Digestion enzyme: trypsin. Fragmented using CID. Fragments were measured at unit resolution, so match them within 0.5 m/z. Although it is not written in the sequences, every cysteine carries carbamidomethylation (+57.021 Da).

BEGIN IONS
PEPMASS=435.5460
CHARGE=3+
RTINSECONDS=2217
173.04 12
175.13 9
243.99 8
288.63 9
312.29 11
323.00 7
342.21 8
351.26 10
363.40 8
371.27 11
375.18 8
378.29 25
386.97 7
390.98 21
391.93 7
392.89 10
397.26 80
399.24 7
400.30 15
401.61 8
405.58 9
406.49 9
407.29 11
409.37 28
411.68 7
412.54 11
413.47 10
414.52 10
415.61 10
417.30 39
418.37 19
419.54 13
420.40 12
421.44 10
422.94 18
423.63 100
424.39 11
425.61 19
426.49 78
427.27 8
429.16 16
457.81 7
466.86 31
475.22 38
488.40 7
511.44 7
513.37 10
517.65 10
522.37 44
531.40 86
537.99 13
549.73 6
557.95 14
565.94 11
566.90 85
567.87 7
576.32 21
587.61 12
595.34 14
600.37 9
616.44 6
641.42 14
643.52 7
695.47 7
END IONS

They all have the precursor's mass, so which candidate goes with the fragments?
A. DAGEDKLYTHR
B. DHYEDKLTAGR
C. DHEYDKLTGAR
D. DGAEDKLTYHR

DGAEDKLTYHR, option D. The matched b and y ions number 13 for A, 5 for B, 5 for C and 16 for D.

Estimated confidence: 99%
Assigned peaks:
- b2+, 173.04
- y1+, 175.13
- b3+, 243.99
- y2+, 312.29
- y10+++, 397.26
- y6++, 409.37
- b8++, 415.61
- y7++, 466.86
- y3+, 475.22
- y8++, 531.40
- b10++, 565.94
- y9++, 566.90
- y4+, 576.32
- y10++, 595.34
- b6+, 616.44